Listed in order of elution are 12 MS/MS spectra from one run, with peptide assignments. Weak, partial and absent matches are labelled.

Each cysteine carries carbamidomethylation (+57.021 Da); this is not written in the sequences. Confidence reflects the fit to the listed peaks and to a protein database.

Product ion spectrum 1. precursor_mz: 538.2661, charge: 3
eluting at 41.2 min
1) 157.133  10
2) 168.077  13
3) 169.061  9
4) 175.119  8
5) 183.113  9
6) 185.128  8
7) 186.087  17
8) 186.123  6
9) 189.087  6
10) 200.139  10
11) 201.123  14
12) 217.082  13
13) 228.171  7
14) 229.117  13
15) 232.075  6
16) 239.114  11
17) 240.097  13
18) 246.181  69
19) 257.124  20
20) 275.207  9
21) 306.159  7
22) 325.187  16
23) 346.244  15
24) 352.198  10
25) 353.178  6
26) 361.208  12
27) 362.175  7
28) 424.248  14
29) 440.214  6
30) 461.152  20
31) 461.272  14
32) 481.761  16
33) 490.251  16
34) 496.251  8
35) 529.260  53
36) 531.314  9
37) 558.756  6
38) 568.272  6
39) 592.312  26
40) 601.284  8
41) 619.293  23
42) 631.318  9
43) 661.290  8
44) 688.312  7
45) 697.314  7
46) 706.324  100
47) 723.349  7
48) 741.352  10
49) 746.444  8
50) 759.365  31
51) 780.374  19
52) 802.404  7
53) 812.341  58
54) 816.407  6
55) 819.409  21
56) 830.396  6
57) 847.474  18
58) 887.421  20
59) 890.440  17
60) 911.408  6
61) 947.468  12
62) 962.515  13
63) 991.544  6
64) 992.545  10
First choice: ELRDSTGAGMMDAKK with an M+3 precursor
Assignment confidence: 0.99
Calculated monoisotopic mass: 1608.7600 Da | Explained intensity: 30% | Source protein: Elongation factor Ts (tsf, Q5LRZ5) | Organism: Ruegeria pomeroyi
Interpreted peaks:
706.324: y_6-NH3
759.365: b_7
592.312: y_5
887.421: b_9
780.374: y_7
186.087: int. GAG
346.244: y_3
461.272: y_4
741.352: b_7-H2O
275.207: y_2
496.251: b_4-H2O
723.349: y_6
802.404: a_8
353.178: y_6-H2O^2
830.396: b_8

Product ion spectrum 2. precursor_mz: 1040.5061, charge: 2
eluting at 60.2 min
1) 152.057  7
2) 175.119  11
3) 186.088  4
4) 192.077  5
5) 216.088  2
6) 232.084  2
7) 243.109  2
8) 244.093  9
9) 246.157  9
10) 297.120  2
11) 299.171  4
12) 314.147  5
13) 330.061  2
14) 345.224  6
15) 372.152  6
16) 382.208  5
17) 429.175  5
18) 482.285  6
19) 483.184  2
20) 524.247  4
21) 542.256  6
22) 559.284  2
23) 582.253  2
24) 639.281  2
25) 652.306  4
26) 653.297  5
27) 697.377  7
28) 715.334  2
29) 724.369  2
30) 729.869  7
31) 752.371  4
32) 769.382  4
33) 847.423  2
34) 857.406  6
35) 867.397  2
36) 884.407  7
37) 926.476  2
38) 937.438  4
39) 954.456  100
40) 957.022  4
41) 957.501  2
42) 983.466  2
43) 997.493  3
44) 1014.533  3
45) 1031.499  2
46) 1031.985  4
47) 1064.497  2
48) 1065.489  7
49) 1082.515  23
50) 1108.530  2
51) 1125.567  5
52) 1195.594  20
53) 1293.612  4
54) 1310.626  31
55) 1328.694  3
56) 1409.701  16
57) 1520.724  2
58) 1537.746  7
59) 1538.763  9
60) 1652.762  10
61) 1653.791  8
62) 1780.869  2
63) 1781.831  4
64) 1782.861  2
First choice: IGQGADQVDLQPCGGTHVAR with an M+1 precursor
Assignment confidence: 0.99
Calculated monoisotopic mass: 2077.9963 Da | Explained intensity: 78% | Source protein: Alanine--tRNA ligase (SPO1923, Q5LS47) | Organism: Ruegeria pomeroyi
Interpreted peaks:
954.456: y_9
1310.626: y_12
1082.515: y_10
1195.594: y_11
1409.701: y_13
175.119: y_1
1652.762: y_15
246.157: y_2
244.093: int. DQ
1065.489: y_10-NH3
884.407: b_9
1537.746: y_14
697.377: y_7
542.256: b_6
372.152: int. QGAD
345.224: y_3
857.406: y_8
482.285: y_4
314.147: int. GQGA
1125.567: b_11
653.297: b_7-NH3
652.306: b_7-H2O
769.382: b_8
186.088: int. GQ
524.247: b_6-H2O
299.171: b_3
1293.612: y_12-NH3
937.438: y_9-NH3
997.493: b_10
1064.497: y_10-H2O
243.109: int. GQG
1520.724: y_14-NH3
1031.499: precursor-NH3^2
1108.530: b_11-NH3
983.466: y_19^2
867.397: b_9-NH3
1780.869: y_17

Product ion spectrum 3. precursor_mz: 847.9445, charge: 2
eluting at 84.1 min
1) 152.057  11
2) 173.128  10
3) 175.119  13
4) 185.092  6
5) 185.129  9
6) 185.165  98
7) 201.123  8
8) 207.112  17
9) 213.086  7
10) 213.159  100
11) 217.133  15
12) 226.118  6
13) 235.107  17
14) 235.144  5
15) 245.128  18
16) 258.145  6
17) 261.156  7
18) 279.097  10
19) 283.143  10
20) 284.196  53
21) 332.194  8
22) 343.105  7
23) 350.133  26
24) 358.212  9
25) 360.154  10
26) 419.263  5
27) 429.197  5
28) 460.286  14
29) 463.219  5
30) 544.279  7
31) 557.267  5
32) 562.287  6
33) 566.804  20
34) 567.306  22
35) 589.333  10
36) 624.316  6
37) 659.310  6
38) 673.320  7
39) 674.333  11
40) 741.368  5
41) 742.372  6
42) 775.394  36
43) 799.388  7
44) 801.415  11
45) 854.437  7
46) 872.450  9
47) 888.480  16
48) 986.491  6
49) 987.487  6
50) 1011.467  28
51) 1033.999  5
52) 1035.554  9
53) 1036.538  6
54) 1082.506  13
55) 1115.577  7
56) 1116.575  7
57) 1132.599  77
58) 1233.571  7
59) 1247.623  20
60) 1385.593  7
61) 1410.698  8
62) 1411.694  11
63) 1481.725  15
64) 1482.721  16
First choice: VIAYDPFLGEEKANK with an M+1 precursor
Assignment confidence: 0.99
Calculated monoisotopic mass: 1692.8723 Da | Explained intensity: 77% | Source protein: D-3-phosphoglycerate dehydrogenase (serA, Q5LN57) | Organism: Ruegeria pomeroyi
Interpreted peaks:
213.159: b_2
185.165: a_2
1132.599: y_10
284.196: b_3
775.394: y_7
350.133: int. AYD
567.306: y_10^2 iso1
1247.623: y_11
566.804: y_10^2
245.128: int. PF
235.107: int. AY
207.112: int. AY-CO
1482.721: y_13 iso1
888.480: y_8
1481.725: y_13
217.133: int. PF-CO
460.286: y_4
1411.694: y_12 iso1
360.154: int. DPF
279.097: int. YD
589.333: y_5
1035.554: y_9
185.129: int. IA
358.212: int. PFL
1410.698: y_12
332.194: y_3
1116.575: y_10-NH3 iso1
213.086: int. DP
1115.577: y_10-NH3
544.279: b_5-H2O
261.156: y_2
673.320: int. PFLGEE
258.145: int. EK
624.316: y_11^2
562.287: b_5
185.092: int. DP-CO
429.197: int. LGEE
741.368: y_13^2
463.219: int. IAYD

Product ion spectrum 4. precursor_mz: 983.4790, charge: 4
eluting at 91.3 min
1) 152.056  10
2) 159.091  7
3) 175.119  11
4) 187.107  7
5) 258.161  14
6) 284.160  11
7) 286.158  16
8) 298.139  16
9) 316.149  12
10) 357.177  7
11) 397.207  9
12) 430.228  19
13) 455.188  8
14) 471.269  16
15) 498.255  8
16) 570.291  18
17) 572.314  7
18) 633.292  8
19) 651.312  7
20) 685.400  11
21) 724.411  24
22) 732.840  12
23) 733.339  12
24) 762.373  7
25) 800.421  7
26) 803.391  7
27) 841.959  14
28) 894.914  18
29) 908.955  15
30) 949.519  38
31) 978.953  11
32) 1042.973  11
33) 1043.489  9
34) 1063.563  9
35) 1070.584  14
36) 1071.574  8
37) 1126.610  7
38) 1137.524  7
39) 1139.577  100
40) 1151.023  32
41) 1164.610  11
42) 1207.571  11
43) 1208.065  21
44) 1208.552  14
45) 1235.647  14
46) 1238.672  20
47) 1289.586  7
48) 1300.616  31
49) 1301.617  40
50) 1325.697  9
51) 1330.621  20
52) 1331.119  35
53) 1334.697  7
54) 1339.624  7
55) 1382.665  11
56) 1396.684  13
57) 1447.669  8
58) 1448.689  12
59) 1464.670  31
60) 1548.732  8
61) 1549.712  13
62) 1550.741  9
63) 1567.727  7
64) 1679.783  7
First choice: LVYDCNRPPERADAMPAQSEIYTIPGNADLTPAQR with an M+1 precursor
Assignment confidence: 0.90
Calculated monoisotopic mass: 3928.8836 Da | Explained intensity: 43% | Source protein: N-formylglutamate amidohydrolase family protein (SPO2603, Q5LQ92) | Organism: Ruegeria pomeroyi
Interpreted peaks:
1139.577: y_11
1331.119: b_23-NH3^2
1151.023: b_20^2
1464.670: b_26-NH3^2
1208.065: b_21^2 iso1
1330.621: b_23-H2O^2
570.291: y_11^2
894.914: b_15^2
471.269: y_4
1235.647: y_12-NH3
978.953: b_17^2
175.119: y_1
1207.571: b_21^2
1042.973: b_18^2
685.400: y_6
1382.665: b_11-H2O
455.188: int. PGNAD
1339.624: b_23^2
1679.783: b_30^2
572.314: y_5
800.421: y_7

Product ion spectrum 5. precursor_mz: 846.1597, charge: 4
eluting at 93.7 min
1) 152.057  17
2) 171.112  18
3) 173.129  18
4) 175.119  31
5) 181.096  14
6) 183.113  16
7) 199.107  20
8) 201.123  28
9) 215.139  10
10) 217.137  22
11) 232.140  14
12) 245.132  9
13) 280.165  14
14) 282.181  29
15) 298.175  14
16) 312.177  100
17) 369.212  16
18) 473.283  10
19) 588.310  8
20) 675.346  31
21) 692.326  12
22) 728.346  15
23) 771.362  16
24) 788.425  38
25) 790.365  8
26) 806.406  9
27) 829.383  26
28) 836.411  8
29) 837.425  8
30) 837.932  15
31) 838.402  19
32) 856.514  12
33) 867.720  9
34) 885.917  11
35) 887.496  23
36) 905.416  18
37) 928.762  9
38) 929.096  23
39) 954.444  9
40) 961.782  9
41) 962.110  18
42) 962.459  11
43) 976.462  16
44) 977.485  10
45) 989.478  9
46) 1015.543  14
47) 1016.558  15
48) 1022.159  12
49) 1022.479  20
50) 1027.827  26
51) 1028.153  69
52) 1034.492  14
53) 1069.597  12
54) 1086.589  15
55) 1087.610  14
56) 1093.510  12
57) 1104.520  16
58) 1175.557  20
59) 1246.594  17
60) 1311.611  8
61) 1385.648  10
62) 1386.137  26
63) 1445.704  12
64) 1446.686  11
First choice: ISVPTVAIDGDRDGVDTGTAGHAAQFTGPFDHR with an M+1 precursor
Assignment confidence: 0.90
Calculated monoisotopic mass: 3379.6181 Da | Explained intensity: 39% | Source protein: Hydrolase, alpha/beta fold family (SPO1499, Q5LTB5) | Organism: Ruegeria pomeroyi
Interpreted peaks:
312.177: y_2
175.119: y_1
282.181: b_3-H2O
201.123: b_2
929.096: y_27^3 iso1
1175.557: y_10
962.110: y_28^3 iso1
173.129: a_2
1246.594: y_11
183.113: b_2-H2O
1104.520: y_9
369.212: int. PTVA
976.462: y_8
728.346: y_6
298.175: int. VPT
280.165: int. VPT-H2O
692.326: y_12^2
962.459: b_20-NH3^2
885.917: y_17^2
928.762: y_27^3
961.782: y_28^3

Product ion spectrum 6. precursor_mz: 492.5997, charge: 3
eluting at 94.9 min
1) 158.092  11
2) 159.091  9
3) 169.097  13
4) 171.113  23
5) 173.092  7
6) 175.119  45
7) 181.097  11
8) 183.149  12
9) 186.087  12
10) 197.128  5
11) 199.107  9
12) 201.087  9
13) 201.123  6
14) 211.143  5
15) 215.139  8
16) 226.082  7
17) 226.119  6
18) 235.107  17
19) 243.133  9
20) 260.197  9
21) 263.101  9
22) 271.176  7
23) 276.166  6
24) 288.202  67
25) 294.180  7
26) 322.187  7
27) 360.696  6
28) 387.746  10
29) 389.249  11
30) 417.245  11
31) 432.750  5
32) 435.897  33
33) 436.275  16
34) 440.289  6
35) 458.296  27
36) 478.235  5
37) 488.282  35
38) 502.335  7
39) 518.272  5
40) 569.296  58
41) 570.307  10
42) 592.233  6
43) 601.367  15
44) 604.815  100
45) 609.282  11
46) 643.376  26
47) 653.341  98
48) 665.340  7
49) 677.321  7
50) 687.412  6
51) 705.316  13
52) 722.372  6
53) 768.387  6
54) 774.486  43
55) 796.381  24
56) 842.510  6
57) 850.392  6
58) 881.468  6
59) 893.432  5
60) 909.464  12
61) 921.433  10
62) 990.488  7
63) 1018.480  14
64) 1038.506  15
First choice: AVPAGSEGALIAELR plus a sodium ion in place of a proton (+21.982 Da), site not determined
Assignment confidence: 0.90
Source protein: Glycine betaine/proline ABC transporter, periplasmic substrate-binding protein (SPO1131, Q5LUC3) | Organism: Ruegeria pomeroyi
Interpreted peaks:
604.815: y_12^2
653.341: y_13^2
288.202: y_2
569.296: y_11^2
175.119: y_1
488.282: y_4
435.897: y_13^3
171.113: b_2
601.367: y_5
169.097: int. PA
417.245: y_3
158.092: y_1-NH3
201.087: int. AE
243.133: int. EL
215.139: int. EL-CO
271.176: y_2-NH3
173.092: int. AE-CO
842.510: y_8
226.119: int. PAG
197.128: int. VP

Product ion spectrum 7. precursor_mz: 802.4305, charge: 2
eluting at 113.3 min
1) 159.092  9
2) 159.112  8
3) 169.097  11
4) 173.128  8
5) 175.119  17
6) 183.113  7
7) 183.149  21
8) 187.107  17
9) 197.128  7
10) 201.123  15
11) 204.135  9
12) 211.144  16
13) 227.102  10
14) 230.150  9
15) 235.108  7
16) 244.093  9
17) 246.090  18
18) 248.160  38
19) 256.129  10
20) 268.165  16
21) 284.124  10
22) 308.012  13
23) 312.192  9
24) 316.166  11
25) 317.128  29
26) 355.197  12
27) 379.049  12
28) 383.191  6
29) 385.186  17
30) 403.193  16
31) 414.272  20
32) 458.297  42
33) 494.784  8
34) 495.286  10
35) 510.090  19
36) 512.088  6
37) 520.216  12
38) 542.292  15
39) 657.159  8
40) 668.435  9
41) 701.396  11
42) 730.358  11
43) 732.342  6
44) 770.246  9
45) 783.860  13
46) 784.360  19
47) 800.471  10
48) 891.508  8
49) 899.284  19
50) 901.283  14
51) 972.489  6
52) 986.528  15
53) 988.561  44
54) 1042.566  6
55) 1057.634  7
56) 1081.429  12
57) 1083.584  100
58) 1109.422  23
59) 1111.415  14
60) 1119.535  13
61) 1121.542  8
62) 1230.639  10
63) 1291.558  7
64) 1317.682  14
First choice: VSVSFPGEVAQVLRD with an M+1 precursor
Assignment confidence: 0.99
Calculated monoisotopic mass: 1601.8413 Da | Explained intensity: 27% | Source protein: Spermidine/putrescine import ATP-binding protein PotA (potA, Q5LT05) | Organism: Ruegeria pomeroyi
Interpreted peaks:
1083.584: y_10
187.107: b_2
268.165: b_3-H2O
986.528: y_9
542.292: y_10^2
1317.682: y_12
355.197: b_4-H2O
701.396: y_6
169.097: b_2-H2O
1230.639: y_11
284.124: int. PGE
800.471: y_7
159.112: a_2
383.191: int. PGEV

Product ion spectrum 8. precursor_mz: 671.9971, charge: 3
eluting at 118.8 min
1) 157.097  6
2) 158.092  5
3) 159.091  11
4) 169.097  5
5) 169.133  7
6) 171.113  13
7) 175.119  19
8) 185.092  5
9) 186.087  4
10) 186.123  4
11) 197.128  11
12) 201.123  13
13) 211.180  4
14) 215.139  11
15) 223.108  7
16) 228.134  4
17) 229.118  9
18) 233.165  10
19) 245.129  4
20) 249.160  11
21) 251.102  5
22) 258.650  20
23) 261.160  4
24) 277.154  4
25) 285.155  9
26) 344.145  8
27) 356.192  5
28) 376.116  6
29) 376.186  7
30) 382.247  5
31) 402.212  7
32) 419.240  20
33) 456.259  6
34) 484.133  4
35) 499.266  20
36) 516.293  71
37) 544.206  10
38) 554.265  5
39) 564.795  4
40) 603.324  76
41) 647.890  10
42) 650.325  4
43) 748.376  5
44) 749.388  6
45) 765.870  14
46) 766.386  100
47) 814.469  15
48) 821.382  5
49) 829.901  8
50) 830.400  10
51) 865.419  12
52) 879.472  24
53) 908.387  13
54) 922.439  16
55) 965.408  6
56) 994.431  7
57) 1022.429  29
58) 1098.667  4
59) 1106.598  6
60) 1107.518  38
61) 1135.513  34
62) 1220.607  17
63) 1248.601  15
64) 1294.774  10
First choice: GLNAQWTDGGLLYSPPFR with a sodium ion in place of a proton (+21.982 Da); the site is not settled
Assignment confidence: 0.90
Source protein: Glutamate/glutamine/aspartate/asparagine ABC transporter, periplasmic substrate-binding protein (SPO0519, Q5LW24) | Organism: Ruegeria pomeroyi
Interpreted peaks:
766.386: y_6
603.324: y_5
516.293: y_4
1107.518: a_11
1135.513: b_11
1022.429: b_10
879.472: y_7
419.240: y_3
258.650: y_4^2
499.266: y_4-NH3
175.119: y_1
1220.607: a_12
922.439: y_16^2
1248.601: b_12
765.870: y_13^2
908.387: b_8
171.113: b_2
865.419: y_15^2
159.091: immonium W
249.160: int. LY-CO
830.400: y_14^2 iso1
285.155: b_3
829.901: y_14^2
223.108: int. YS-CO
994.431: a_10
402.212: y_3-NH3
1106.598: y_10
157.097: int. SP-CO
965.408: b_9
748.376: y_6-H2O
251.102: int. YS
356.192: b_4
158.092: y_1-NH3
185.092: int. SP
821.382: y_14-NH3^2
186.087: int. NA
245.129: int. PF
228.134: int. LN
277.154: int. LY

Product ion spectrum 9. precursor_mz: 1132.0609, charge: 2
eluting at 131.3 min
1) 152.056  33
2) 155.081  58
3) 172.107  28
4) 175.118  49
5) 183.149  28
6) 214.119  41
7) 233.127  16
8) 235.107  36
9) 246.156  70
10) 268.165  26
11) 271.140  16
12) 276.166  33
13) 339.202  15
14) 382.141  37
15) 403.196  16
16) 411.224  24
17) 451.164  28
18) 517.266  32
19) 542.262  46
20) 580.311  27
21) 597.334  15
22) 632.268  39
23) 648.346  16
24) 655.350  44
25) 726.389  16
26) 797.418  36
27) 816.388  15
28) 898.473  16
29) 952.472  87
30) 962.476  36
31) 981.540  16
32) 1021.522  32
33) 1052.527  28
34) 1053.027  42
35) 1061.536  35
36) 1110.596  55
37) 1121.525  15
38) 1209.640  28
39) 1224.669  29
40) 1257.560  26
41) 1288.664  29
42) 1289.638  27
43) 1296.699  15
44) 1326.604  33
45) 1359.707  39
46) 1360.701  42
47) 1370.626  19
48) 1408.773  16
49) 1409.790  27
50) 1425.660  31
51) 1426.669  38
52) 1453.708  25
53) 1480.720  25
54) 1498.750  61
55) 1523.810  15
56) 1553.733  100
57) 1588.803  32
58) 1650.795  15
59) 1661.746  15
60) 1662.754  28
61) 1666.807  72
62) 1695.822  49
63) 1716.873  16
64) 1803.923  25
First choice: GTPGFSGADLAN(deam)LVNEAALM(ox)AAR
Assignment confidence: 0.60
Could also be: GTPGFSGADLANLVNEAALM(ox)AAR with an M+1 precursor (prob. 0.15); anything else (prob. 0.25)
Either deamidation, or the instrument picked a heavier isotope.
Interpreted peaks (best match):
246.156: y_2
175.118: y_1
1053.027: y_21^2
1360.701: y_13
962.476: y_9
1061.536: y_10
1588.803: y_15
1289.638: y_12
1803.923: y_18
1716.873: y_17
648.346: y_6
898.473: y_9-CH4SO
1296.699: y_13-CH4SO

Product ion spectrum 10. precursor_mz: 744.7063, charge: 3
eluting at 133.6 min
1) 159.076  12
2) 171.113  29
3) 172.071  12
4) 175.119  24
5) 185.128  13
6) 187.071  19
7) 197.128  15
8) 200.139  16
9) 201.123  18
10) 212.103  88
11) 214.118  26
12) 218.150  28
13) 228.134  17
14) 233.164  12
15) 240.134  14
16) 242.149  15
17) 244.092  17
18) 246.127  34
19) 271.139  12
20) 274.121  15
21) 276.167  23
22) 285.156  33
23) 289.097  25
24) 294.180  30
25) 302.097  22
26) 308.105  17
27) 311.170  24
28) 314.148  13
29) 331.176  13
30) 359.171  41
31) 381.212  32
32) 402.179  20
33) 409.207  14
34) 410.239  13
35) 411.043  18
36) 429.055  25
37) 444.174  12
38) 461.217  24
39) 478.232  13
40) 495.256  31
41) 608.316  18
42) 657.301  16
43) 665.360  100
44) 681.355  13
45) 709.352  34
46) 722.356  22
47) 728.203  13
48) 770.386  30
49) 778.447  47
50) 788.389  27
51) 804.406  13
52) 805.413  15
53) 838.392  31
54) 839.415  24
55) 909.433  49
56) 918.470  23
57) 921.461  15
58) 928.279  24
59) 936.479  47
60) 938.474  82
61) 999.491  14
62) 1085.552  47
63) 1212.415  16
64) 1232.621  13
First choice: IGACLSSVPNFFCIGLNYAK with an M+1 precursor
Assignment confidence: 0.99
Calculated monoisotopic mass: 2230.0915 Da | Explained intensity: 44% | Source protein: Fumarylacetoacetate hydrolase family protein (SPO2435, Q5LQQ3) | Organism: Ruegeria pomeroyi
Interpreted peaks:
665.360: y_6
938.474: y_8
1085.552: y_9
778.447: y_7
359.171: int. PNF
285.156: int. GLN
381.212: y_3
495.256: y_4
770.386: b_8-H2O
171.113: b_2
218.150: y_2
788.389: b_8
289.097: int. GAC
311.170: int. VPN
722.356: y_12^2
402.179: b_4
201.123: y_2-NH3
200.139: y_2-H2O
242.149: b_3
999.491: b_10
478.232: y_4-NH3
1232.621: y_10

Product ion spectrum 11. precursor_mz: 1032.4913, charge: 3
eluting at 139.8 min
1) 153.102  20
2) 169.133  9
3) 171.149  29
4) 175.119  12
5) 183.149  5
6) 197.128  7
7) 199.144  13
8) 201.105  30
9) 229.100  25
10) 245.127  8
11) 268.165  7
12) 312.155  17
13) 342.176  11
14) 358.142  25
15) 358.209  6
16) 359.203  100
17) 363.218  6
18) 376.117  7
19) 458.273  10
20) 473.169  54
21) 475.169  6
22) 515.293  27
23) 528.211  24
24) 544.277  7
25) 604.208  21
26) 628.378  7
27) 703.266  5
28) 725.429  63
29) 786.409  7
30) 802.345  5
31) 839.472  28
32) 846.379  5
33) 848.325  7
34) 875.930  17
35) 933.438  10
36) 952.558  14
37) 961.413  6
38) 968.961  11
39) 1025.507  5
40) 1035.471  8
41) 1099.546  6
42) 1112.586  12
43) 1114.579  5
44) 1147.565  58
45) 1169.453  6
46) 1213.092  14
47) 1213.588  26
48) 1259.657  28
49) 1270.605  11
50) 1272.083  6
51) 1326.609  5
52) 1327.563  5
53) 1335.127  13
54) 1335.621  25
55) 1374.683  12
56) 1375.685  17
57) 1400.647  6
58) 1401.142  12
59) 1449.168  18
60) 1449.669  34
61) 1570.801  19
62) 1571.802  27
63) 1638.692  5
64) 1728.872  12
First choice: VVPMEDMPFLADGTPVDFCLNPLGVPSR, carrying a sodium ion in place of a proton (+21.982 Da) at an undetermined site
Assignment confidence: 0.90
Source protein: DNA-directed RNA polymerase subunit beta (rpoB, Q5LMQ5) | Organism: Ruegeria pomeroyi
Interpreted peaks:
359.203: y_3
725.429: y_7
1147.565: y_21^2
473.169: int. PMED
1449.669: y_26^2 iso1
201.105: int. PM-CO
171.149: a_2
1259.657: y_11
839.472: y_8
515.293: y_5
1571.802: y_14 iso1
1213.588: y_22^2 iso1
229.100: int. PM
358.142: int. PME
1335.621: y_24^2 iso1
604.208: int. PMEDM
1570.801: y_14
1449.168: y_26^2
312.155: int. PVD
1375.685: y_12 iso1
952.558: y_9
1213.092: y_22^2
199.144: b_2
1335.127: y_24^2
1401.142: y_25^2 iso1
175.119: y_1
1374.683: y_12
1728.872: y_16
1112.586: y_10
1270.605: y_23^2
968.961: y_18^2
342.176: y_3-NH3
933.438: y_17^2
458.273: y_4
169.133: int. VP-CO
245.127: y_2-NH3
376.117: int. MED
268.165: int. PLG
628.378: y_6
197.128: int. VP
358.209: int. PFL
1400.647: y_25^2
363.218: y_7^2
802.345: b_7
1326.609: y_24-NH3^2
1025.507: y_19^2

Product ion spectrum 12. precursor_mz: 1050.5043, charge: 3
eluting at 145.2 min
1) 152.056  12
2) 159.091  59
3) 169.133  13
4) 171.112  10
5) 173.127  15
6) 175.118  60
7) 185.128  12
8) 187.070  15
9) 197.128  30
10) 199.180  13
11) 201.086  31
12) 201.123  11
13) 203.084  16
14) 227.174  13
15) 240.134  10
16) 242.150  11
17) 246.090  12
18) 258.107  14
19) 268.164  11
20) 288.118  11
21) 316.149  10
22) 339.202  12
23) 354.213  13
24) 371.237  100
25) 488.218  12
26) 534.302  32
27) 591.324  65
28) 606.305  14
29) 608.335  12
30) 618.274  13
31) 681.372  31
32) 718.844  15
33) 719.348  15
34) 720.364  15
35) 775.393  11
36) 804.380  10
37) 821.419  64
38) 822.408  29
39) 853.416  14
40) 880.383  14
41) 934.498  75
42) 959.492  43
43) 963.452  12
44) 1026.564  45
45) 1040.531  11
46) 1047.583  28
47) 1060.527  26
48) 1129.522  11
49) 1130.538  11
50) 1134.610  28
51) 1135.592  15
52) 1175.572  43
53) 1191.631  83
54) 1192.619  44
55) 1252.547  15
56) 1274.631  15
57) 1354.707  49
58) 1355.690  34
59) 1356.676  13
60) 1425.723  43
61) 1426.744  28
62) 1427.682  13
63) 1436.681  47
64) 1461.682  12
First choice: AMFDSGTGIDWATGEALAYGSLLTEGYPVR with an M+1 precursor
Assignment confidence: 0.99
Calculated monoisotopic mass: 3147.4859 Da | Explained intensity: 58% | Source protein: 2-oxoglutarate dehydrogenase E1 component (sucA, Q5LXC7) | Organism: Ruegeria pomeroyi
Interpreted peaks:
371.237: y_3
1191.631: y_11
934.498: y_8
591.324: y_5
821.419: y_7
175.118: y_1
159.091: immonium W
1354.707: y_12
1425.723: y_13
534.302: y_4
201.086: int. EA
197.128: int. PV
1134.610: y_10
1047.583: y_9
203.084: b_2
720.364: y_6
173.127: int. SL-CO
187.070: int. GE
880.383: b_9
258.107: int. GEA
227.174: int. LL
354.213: y_3-NH3
169.133: int. PV-CO
199.180: int. LL-CO
185.128: int. AL
288.118: int. TGE
201.123: int. SL
171.112: int. GI
804.380: y_7-NH3

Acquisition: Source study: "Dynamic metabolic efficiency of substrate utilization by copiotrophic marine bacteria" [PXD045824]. Species listed for the study: Alteromonas macleodii and Ruegeria pomeroyi DSS-3. Sample details: strain: DSS-3; material: cells; medium: glucose + acetate. Enzyme: trypsin. The instrument used was Orbitrap Fusion.